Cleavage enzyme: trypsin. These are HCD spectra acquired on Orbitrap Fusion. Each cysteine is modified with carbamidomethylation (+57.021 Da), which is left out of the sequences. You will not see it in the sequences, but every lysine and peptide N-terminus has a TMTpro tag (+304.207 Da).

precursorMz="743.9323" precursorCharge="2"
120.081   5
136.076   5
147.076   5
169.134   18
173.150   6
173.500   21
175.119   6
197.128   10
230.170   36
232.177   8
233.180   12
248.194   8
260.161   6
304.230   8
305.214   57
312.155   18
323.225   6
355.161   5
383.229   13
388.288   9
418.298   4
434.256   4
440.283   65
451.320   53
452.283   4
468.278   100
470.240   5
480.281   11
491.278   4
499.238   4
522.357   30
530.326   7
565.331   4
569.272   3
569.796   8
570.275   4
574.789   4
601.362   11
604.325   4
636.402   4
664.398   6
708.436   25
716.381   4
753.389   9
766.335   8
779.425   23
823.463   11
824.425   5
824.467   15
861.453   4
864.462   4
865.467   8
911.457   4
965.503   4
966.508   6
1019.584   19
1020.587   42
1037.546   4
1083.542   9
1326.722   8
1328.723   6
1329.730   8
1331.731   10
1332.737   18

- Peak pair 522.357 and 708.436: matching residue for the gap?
  Gap: 186.079 | Match: tryptophan (W) | Residue mass: 186.079

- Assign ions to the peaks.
  451.320 -> y1, 522.357 -> y2, 708.436 -> y3, 823.463 -> y4, 1019.584 -> y6, 468.278 -> b1, 565.331 -> b2, 664.398 -> b3, 779.425 -> b4, 965.503 -> b5, 440.283 -> a1, 636.402 -> a3, 169.134 -> int(PV-CO), 197.128 -> int(PV), 312.155 -> int(PVD), 569.272 -> int(PVDWA), 136.076 -> immonium Y, 305.214 -> cleaved tag

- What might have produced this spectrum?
  YPVDWAK (0.99)

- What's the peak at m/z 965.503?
  The identity of the m/z 965.503 peak is b5: the first 5 residues (YPVDW), charge 1+.

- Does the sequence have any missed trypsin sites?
  No missed sites.

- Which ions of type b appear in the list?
  b1, b2, b3, b4 and b5.